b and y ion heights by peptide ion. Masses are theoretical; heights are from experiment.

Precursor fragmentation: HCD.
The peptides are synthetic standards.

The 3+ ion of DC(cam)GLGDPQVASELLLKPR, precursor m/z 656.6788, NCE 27
272.1717 9 y2
276.0649 31 b2
333.0863 41 b3
400.2667 8 y3
446.1704 9 b4
503.1919 3 b5
513.3508 4 y4
513.8190 2 y9 2+
563.3531 2 y10 2+
618.2188 3 b6
626.4348 4 y5
627.3824 1 y11 2+
675.9088 81 y12 2+
733.4223 14 y13 2+
739.5189 3 y6
761.9330 100 y14 2+
818.4750 17 y15 2+
843.3301 1 b8
846.9858 85 y16 2+
868.5615 2 y7
955.5935 6 y8
1026.6306 9 y9
1125.6990 3 y10
1350.8103 1 y12

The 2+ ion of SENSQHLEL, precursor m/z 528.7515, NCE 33
132.1019 32 y1
217.0819 100 b2
261.1445 4 y2
331.1248 7 b3
342.1408 3 b6 2+
374.2286 2 y3
398.6828 1 b7 2+
418.1569 4 b4
511.2875 37 y4
546.2155 3 b5
639.3461 4 y5
683.2744 14 b6
726.3781 17 y6
796.3584 9 b7
840.4210 42 y7
925.4010 10 b8
969.4636 2 y8

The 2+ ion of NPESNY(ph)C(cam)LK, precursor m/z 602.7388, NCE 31
147.1128 24 y1
212.1030 18 b2
260.1969 8 y2
341.1456 11 b3
389.1537 3 y5 2+
420.2275 14 y3
428.1776 2 b4
432.6697 2 y6 2+
545.7174 100 y8 2+
663.2572 24 y4
777.3001 21 y5
785.2502 2 b6
864.3322 91 y6
945.2808 2 b7
993.3748 23 y7
1090.4275 5 y8

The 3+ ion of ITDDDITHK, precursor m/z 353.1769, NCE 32
147.1128 22 y1
215.1390 17 b2
284.1717 100 y2
385.2194 81 y3
422.1958 6 y7 2+
445.1929 12 b4
498.3035 34 y4
560.2198 6 b5
613.3304 37 y5
728.3574 60 y6
843.3843 40 y7

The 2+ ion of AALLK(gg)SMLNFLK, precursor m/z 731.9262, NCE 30
143.0815 9 b2
147.1128 17 y1
256.1656 59 b3
260.1969 14 y2
369.2496 13 b4
407.2653 12 y3
521.3082 18 y4
547.8050 24 y8 2+
604.3470 58 y9 2+
611.3875 26 b5
634.3923 14 y5
660.8890 40 y10 2+
696.4076 7 y11 2+
765.4327 17 y6
829.4600 4 b7
852.4648 100 y7
942.5441 6 b8
1094.6027 81 y8
1203.6554 5 b10
1207.6868 27 y9
1320.7708 7 y10